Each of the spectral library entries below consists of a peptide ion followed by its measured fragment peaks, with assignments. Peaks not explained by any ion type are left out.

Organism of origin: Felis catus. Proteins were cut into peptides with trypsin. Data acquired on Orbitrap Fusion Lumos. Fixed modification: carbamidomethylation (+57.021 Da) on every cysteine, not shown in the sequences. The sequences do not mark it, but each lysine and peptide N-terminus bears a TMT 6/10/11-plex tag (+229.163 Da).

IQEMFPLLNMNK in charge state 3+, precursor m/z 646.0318
104.053|1462 "Imm-M"
120.081|3086 "Imm-F"
183.149|1628 "int. PL-28"
211.144|1611 "int. PL"
230.170|2688 "whole tag"
343.254|780 "b1"
376.276|4021 "y1"
490.320|4324 "y2"
600.356|4666 "b3"
621.358|3228 "y3"
703.403|909 "a4"
718.375|995 "y4-17"
731.396|7510 "b4"
735.402|4985 "y4"
831.460|970 "y5-17"
848.485|2245 "y5"
850.469|1681 "a5"
860.447|1393 "b5-18"
878.464|10000 "b5"
975.519|756 "b6"
1058.627|766 "y7"
1060.609|776 "a7"
1088.601|3384 "b7"
How sure: firm, 99%

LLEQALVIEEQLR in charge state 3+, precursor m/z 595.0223
101.071|729 "Imm-Q"
175.119|1586 "y1"
230.170|2349 "whole tag"
343.254|1761 "b1"
416.262|1000 "y3"
456.338|2455 "b2"
545.305|2163 "y4"
585.381|3245 "b3"
656.338|886 "y5-18"
674.347|4585 "y5"
713.439|3445 "b4"
756.482|901 "a5"
784.477|10000 "b5"
787.430|8037 "y6"
886.499|3782 "y7"
897.560|3667 "b6"
999.583|1553 "y8"
How sure: firm, 99%